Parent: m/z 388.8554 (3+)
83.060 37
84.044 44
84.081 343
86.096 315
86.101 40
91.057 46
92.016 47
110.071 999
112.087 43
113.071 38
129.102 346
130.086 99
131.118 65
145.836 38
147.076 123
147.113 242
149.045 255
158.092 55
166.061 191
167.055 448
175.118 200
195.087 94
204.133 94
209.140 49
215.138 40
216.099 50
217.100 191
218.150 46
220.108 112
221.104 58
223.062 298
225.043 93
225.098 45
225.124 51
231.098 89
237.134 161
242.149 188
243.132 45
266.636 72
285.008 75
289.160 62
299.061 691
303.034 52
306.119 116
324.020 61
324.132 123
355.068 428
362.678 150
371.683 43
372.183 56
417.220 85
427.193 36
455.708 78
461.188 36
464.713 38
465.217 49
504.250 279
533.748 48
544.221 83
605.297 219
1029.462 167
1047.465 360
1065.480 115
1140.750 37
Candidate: VHGEHTSQNR (0.99)
Mods: none | Precursor error: +1.0 ppm | Share of listed intensity explained: 33% | Protein's organism: Mus musculus
Peak annotations:
175.12	y1
289.16	y2
417.22	y3
504.25	y4
605.30	y5
371.68	y6++
464.71	y8++
1065.48	y9
237.13	b2
158.09	y1-NH3
362.68	y6-H2O++
427.19	y7-H2O++
455.71	y8-H2O++
1047.47	y9-H2O
209.14	a2
461.19	int. HGEH
84.04	imm(E-H2O)
110.07	imm(H)
112.09	imm(R-NH3)

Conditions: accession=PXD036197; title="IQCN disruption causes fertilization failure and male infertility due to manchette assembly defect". The biological source of the sample is Mus musculus. Sample conditions: strain: C57BL/6J; material: testis; time: 8 weeks of age; extract: calmodulin immunoprecipitation eluate. The digest was prepared with trypsin. Measured on Q Exactive HF. Fragment peaks have been charge-reduced to 1+ wherever their charge could be determined.